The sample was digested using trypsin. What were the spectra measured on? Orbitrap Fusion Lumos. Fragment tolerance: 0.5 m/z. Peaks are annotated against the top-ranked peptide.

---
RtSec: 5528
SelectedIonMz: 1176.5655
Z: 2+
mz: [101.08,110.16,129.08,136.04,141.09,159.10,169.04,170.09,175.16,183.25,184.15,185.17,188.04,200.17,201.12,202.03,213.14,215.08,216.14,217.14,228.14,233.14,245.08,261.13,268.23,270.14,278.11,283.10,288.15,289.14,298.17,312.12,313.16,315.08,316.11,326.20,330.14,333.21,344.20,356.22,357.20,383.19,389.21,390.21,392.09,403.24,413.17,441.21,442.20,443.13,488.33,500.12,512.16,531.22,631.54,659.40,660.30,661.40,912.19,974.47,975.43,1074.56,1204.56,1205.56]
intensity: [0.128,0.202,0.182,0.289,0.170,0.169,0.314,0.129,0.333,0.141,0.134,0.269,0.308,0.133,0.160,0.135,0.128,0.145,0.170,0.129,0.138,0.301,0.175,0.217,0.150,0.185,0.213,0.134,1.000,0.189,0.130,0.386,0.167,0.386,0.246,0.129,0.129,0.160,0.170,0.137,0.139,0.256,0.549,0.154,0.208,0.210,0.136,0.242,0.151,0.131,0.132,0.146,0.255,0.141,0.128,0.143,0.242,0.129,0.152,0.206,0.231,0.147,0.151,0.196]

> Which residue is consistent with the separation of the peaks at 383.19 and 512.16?
The distance between the peaks is 128.97, which fits the residue mass of glutamate (E), 129.04.

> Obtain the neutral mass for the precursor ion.
2351.116 Da, where the mass equals 2 times (m/z − 1.00728).

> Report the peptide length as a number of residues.
It contains 20 residues.

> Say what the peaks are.
a2 141.09
b2 169.04
y1 175.16
b3 268.23
y2-H2O 270.14
y2 288.15
b4 383.19
y3 403.24
b5 512.16
y4 531.22
b6 659.40
y5 660.30
y5 iso1 661.40
y8 974.47
y10 1204.56

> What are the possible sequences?
APVDEFFENVMVNAEEKDIR, 0.99